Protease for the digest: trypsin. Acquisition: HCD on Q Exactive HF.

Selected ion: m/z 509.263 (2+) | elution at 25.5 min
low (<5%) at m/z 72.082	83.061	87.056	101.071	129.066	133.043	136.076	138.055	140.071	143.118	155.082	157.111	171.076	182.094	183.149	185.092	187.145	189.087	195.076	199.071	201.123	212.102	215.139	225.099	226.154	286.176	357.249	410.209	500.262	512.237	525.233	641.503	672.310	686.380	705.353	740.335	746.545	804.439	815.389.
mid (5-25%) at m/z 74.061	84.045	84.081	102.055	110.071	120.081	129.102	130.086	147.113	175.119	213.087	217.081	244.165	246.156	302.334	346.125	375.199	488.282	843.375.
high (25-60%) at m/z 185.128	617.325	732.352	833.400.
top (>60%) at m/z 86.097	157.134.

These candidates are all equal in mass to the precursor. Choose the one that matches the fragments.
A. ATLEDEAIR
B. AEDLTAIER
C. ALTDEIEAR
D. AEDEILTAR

Option C: ALTDEIEAR. Matched fragment ions of the b and y series: 4 for A, 2 for B, 9 for C and 2 for D.

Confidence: 99%
Ions assigned:
86.097: Imm-L/I
157.134: a2
833.400: y7
185.128: b2
732.352: y6
617.325: y5
246.156: y2
488.282: y4
175.119: y1
375.199: y3
84.045: Imm-E-H2O
217.081: internal TD
74.061: Imm-T
346.125: internal TDE
102.055: Imm-E
199.071: internal TD-H2O
189.087: internal TD-CO
500.262: precursor-H2O^2
815.389: y7-H2O
286.176: b3
187.145: internal LT-CO
215.139: internal LT
512.237: b5-H2O